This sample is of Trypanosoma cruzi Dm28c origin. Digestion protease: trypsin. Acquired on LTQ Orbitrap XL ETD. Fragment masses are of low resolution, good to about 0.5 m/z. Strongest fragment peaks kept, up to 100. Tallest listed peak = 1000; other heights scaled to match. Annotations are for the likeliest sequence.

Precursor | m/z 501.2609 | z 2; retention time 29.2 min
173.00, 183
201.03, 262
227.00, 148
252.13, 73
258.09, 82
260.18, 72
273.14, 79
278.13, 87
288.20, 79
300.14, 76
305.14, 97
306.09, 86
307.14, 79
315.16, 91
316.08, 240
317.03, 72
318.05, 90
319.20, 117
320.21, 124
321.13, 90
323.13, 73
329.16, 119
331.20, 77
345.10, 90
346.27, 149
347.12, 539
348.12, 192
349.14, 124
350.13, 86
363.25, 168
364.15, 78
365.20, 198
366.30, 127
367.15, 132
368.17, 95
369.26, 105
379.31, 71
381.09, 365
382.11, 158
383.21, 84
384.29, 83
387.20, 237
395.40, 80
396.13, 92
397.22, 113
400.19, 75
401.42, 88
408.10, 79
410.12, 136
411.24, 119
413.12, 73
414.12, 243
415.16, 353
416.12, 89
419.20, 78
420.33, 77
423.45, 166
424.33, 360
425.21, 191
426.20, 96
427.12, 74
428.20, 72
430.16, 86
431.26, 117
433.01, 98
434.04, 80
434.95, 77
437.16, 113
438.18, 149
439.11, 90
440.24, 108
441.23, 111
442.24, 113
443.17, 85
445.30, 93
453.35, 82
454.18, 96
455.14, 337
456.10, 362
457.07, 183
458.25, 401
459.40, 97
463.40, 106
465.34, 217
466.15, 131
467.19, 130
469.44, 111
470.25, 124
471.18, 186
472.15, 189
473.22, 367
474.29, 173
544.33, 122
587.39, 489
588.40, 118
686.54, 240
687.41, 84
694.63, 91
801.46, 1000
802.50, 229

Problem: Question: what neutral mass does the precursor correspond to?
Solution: The value is 1000.507 Da, the product of (m/z − 1.00728) and 2.

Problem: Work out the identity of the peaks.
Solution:
260.18 y2 +LK
458.25 y4 +PT
587.39 y5 +E
801.46 y7 +DV
201.03 b2 +AE
316.08 b3 +D
415.16 b4 +V
440.24 y4-H2O
441.23 y4-NH3
173.00 a2
288.20 a3
416.12 b4 isotope
459.40 y4 isotope
588.40 y5 isotope
802.50 y7 isotope

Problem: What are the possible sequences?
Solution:
1) AEDVEPTLK: firm

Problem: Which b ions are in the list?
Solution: b2, b3 and b4.

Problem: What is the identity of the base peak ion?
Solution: The peak at m/z 801.46 is the ion y7, which here means the last 7 residues (DVEPTLK), charge 1+.

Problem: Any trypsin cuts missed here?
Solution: Missed sites: 0.